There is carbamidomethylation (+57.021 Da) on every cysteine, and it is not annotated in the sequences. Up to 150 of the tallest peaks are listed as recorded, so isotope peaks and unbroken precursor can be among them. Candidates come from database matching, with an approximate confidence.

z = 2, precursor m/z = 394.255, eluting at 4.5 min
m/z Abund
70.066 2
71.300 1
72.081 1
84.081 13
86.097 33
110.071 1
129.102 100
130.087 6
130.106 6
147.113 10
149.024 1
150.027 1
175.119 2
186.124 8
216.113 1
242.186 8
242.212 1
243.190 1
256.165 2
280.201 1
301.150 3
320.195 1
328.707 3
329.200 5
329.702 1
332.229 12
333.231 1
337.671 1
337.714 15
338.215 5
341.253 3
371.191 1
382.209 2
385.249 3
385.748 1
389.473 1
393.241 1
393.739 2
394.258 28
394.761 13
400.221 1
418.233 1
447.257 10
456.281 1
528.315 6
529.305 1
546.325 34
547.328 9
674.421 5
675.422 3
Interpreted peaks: y1 = 147.113, y3 = 332.229, y4 = 447.257, y5 = 546.325, y6 = 674.421, y6²⁺ = 337.714, b2 = 242.186, b3 = 341.253, b4 = 456.281, y1-H2O = 129.102, y1-NH3 = 130.087, y5-H2O = 528.315, y6-H2O²⁺ = 328.707, y6-NH3²⁺ = 329.200, prec-H2O²⁺ = 385.249, prec²⁺ = 394.258, GK internal = 186.124, DGK internal = 301.150, KVDG internal = 400.221, immonium V = 72.081, immonium K-NH3 = 84.081, immonium L/I = 86.097, y1-H2O iso1 = 130.106, b2 iso1 = 243.190, y6-NH3²⁺ iso1 = 329.702, y3 iso1 = 333.231, y6²⁺ iso1 = 338.215, prec-H2O²⁺ iso1 = 385.748, prec²⁺ iso1 = 394.761, y5 iso1 = 547.328, y6 iso1 = 675.422
Peptide matches: {"IKVDGKK": "high"}
Modified residues: none
Chemical formula: C35H66N10O10
Calculated mass: 786.4963 Da
Intensity explained: 94%
Source protein: Apolipophorins (100120378, A0A7M7G5E8)
Species: Nasonia vitripennis
Measured neutral mass: 786.495 Da

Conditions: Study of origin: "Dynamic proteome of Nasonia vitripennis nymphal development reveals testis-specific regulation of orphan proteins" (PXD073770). Sample: Nasonia vitripennis. The sample was digested using trypsin. Spectrometer: Q Exactive HF.